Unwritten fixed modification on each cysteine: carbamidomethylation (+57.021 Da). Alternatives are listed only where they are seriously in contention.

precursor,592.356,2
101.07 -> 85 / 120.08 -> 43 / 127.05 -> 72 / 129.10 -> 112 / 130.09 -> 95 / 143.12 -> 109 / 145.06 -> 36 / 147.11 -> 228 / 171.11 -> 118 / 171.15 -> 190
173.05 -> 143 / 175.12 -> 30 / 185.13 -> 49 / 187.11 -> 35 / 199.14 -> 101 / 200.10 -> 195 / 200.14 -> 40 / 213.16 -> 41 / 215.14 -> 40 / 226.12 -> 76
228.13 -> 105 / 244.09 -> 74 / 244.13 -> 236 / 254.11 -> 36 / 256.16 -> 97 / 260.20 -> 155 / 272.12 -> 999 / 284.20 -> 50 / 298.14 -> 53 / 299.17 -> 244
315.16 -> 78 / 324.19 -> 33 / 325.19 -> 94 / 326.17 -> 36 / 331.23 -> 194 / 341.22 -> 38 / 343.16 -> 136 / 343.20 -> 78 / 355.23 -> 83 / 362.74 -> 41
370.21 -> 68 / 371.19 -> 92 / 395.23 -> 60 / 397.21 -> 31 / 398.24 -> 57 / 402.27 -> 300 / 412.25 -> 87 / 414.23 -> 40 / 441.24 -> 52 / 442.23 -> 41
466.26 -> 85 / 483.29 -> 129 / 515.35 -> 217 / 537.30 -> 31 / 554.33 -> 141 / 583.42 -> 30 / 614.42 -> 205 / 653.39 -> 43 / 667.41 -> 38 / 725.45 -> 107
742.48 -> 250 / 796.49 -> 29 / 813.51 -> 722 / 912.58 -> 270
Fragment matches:
* 147.11 = y1
* 260.20 = y2
* 331.23 = y3
* 402.27 = y4
* 515.35 = y5
* 614.42 = y6
* 742.48 = y7
* 813.51 = y8
* 912.58 = y9
* 173.05 = b2
* 272.12 = b3
* 371.19 = b4
* 442.23 = b5
* 129.10 = y1-H2O
* 130.09 = y1-NH3
* 725.45 = y7-NH3
* 796.49 = y8-NH3
* 254.11 = b3-H2O
* 145.06 = a2
* 244.13 = a3
* 343.20 = a4
* 414.23 = a5
* 143.12 = internal-VA-CO
* 171.11 = internal-VA
* 171.15 = internal-VV-CO
* 185.13 = internal-IA
* 199.14 = internal-VV
* 200.10 = internal-AQ
* 200.14 = internal-QV-CO
* 213.16 = internal-VI
* 228.13 = internal-QV
* 256.16 = internal-IAA
* 284.20 = internal-VIA
* 299.17 = internal-VAQ
* 341.22 = internal-QVI
* 355.23 = internal-VIAA
* 398.24 = internal-VVAQ
* 412.25 = internal-AQVI
* 101.07 = imm. Q
Peptide: GDVVAQVIAALK, almost certain
Modified residues: none
Elemental formula: C53H94N14O16
Explained intensity: 80%
Bonds covered: 10 of 11
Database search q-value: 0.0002
Measured neutral mass: 1182.697 Da
Order not fixed by the main ion series: G1-D2

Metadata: Digestion: trypsin. Fragmentation was carried out by HCD, with Q Exactive HF as the instrument.